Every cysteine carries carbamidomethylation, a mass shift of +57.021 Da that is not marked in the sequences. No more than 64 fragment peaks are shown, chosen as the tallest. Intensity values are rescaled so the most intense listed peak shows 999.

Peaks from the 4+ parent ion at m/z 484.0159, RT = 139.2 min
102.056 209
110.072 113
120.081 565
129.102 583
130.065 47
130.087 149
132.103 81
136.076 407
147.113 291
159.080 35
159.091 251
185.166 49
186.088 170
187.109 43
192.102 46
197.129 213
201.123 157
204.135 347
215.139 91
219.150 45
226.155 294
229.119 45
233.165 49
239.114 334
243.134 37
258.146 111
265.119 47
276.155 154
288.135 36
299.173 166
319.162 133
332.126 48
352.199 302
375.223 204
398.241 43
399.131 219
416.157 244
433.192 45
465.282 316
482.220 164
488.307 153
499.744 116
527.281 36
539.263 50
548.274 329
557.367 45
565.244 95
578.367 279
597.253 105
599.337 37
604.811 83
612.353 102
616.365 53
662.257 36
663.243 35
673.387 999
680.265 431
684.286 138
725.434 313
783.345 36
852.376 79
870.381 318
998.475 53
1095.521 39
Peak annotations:
147.113 y1+
204.135 y2+
319.162 y3+
482.220 y4+
597.253 y5+
684.286 y6+
783.345 y7+
870.381 y8+
998.475 y9+
499.744 y9++
1095.521 y10+
548.274 y10++
604.811 y11++
239.114 b2+
352.199 b3+
465.282 b4+
578.367 b5+
725.434 b6+
129.102 y1-H2O+
130.087 y1-NH3+
187.109 y2-NH3+
852.376 y8-H2O+
539.263 y10-H2O++
226.155 int. PK
110.072 H immonium
120.081 F immonium
136.076 Y immonium
Hits:
- THILLFLPKSVSDYDGK (0.99)
Mods: none
Error: -0.6 ppm
Share of listed intensity explained: 55%
Taxon: Homo sapiens

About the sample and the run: The sample material stems from Homo sapiens. Sample details: method: Q Exactive, LC-MS/MS. Enzyme used for proteolysis: trypsin. Fragmented using HCD.